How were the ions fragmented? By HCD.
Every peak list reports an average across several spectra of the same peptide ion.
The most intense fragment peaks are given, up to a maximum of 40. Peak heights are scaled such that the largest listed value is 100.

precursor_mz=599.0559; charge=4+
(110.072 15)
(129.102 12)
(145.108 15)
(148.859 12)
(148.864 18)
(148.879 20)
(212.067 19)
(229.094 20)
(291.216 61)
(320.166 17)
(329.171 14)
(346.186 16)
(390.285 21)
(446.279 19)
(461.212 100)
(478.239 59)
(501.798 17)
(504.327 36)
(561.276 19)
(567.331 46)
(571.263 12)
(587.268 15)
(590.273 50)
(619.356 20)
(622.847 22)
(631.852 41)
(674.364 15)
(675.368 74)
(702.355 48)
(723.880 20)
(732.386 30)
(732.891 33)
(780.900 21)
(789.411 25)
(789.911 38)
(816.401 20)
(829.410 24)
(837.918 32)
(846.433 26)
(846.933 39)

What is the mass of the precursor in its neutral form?
2392.194 Da, the result of (m/z minus 1.00728) times 4.

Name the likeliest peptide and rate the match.
(+144.10)-SNDQINNNSENQK(+144.10)DNVK(+144.10) [high]

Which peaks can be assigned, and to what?
291.22 (y1), 390.29 (y2), 504.33 (y3), 619.36 (y4), 446.28 (y5^2), 567.33 (y7^2), 631.85 (y8^2), 675.37 (y9^2), 732.39 (y10^2), 789.41 (y11^2), 846.43 (y12^2), 346.19 (b2), 461.21 (b3), 702.36 (b5), 816.40 (b6), 501.80 (y6-NH3^2), 622.85 (y8-H2O^2), 723.88 (y10-NH3^2), 780.90 (y11-NH3^2), 837.92 (y12-NH3^2), 571.26 (b4-H2O), 674.36 (a5), 229.09 (int. NN), 145.11 (cleaved tag), 732.89 (y10^2+i), 789.91 (y11^2+i), 846.93 (y12^2+i)